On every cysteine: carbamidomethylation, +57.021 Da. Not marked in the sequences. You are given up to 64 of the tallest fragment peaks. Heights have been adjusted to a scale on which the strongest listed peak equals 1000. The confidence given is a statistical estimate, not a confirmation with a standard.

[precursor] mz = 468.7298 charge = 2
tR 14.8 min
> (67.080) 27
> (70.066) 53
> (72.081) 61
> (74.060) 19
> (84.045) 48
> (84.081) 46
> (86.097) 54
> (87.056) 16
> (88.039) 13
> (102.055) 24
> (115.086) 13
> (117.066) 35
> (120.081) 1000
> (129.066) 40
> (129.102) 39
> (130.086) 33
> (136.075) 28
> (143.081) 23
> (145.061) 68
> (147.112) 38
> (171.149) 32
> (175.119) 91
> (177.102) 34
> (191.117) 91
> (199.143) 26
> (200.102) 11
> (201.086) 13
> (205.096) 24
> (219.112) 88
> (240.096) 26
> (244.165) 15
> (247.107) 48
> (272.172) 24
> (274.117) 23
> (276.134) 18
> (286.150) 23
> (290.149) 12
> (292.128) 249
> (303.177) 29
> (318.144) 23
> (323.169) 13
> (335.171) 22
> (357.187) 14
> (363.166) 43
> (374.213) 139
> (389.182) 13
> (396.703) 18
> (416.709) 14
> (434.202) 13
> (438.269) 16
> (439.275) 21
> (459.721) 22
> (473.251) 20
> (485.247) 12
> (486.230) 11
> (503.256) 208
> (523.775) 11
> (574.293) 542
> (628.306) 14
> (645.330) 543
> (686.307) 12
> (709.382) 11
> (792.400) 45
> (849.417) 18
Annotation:
  175.12 y1
  303.18 y2
  374.21 y3
  503.26 y4
  574.29 y5
  645.33 y6
  323.17 y6++
  792.40 y7
  396.70 y7++
  849.42 y8
  145.06 b2
  292.13 b3
  363.17 b4
  434.20 b5
  286.15 y2-NH3
  357.19 y3-NH3
  485.25 y4-H2O
  486.23 y4-NH3
  628.31 y6-NH3
  274.12 b3-H2O
  117.07 a2
  335.17 a4
  459.72 parent-H2O++
  115.09 int(AA-CO)
  143.08 int(AA)
  177.10 int(GF-CO)
  191.12 int(FA-CO)
  200.10 int(AQ)
  201.09 int(AE)
  205.10 int(GF)
  219.11 int(FA)
  276.13 int(GFA)
  290.15 int(FAA)
  84.05 immonium E-H2O
  102.06 immonium E
  120.08 immonium F
Ranking: {"SGFAAEAQR": "99%"}
Chemical formula: C39H61N13O14
Precursor mass error: -1.1 ppm
Share of listed intensity explained: 82%
Neutral mass: 935.445 Da
Residues the ladder does not order: none

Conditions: Recorded for this sample: material: salivary glands (mature females); extract: soluble protein, trypsin digest. Cleavage enzyme: trypsin. Instrument = Q Exactive Plus.